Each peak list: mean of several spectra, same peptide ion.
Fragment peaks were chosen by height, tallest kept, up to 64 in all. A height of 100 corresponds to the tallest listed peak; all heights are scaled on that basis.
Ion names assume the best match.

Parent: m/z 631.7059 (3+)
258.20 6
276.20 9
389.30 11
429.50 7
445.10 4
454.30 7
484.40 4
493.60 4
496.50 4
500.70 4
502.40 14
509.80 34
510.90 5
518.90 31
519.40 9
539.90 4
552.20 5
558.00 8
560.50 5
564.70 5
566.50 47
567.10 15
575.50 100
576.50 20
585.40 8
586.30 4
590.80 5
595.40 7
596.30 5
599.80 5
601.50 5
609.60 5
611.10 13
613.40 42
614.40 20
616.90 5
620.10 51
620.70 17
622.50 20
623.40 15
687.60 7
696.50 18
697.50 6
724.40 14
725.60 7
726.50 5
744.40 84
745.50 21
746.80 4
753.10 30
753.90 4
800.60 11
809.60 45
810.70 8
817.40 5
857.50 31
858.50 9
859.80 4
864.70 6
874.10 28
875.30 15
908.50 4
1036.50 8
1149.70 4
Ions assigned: y8 at 1036.50, y8 2+ at 518.90, y12 2+ at 696.50, y13 2+ at 753.10, y14 2+ at 809.60, b2 at 276.20, b3 at 389.30, b4 at 502.40, b8 at 857.50, b8 2+ at 429.50, b14 2+ at 817.40, b2-H2O at 258.20, b4-H2O at 484.40, b6-NH3 at 613.40, b6-NH3 isotope at 614.40, b8 isotope at 858.50
Assignment: FKILAGINLC(+57.02)NLIYLK
Probability: 99%
Modified residues: carbamidomethylation on C10; Monoisotopic mass: 1892.0958 Da; Bond coverage: 5 of 15; Residues whose order the peaks leave open: F1-K2, A5-N8, L9-Y14, L15-K16

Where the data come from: The biological source of the sample is Schizosaccharomyces pombe. Fragmentation was carried out by CID. The fragment scans are low resolution (about ±0.5 m/z).